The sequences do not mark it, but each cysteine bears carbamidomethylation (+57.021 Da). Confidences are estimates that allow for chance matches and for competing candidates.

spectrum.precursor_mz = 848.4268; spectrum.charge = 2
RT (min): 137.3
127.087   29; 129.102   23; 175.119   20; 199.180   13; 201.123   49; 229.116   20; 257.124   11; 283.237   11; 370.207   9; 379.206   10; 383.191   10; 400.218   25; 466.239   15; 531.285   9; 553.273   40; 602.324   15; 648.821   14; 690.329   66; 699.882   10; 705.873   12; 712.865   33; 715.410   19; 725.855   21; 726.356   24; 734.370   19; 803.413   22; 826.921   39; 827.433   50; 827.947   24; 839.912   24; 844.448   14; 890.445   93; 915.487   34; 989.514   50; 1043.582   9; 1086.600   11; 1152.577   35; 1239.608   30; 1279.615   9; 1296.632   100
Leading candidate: (carb)-DIKGSYVSIHSSGFR 98%
Mods: carbamylation on the N-terminus; Molecular formula: C74H114N22O24; Matched intensity: 59%; Bonds covered: 12 of 14; Organism: Homo sapiens; Residues whose order the peaks leave open: D1-I2, G13-F14
Peaks accounted for: y1+ 175.119; internal SI 201.123; y3+ 379.206; b3-NH3+ 383.191; b3+ 400.218; y4+ 466.239; y5+ 553.273; y12++ 648.821; y6+ 690.329; y13++ 712.865; y7+ 803.413; parent-NH3++ 839.912; y8+ 890.445; y9+ 989.514; y10+ 1152.577; y11+ 1239.608; y12+ 1296.632

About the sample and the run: Sample organism: Homo sapiens. Sample conditions: strain: LoVo. Proteins were proteolysed with trypsin. The method of fragmentation was HCD.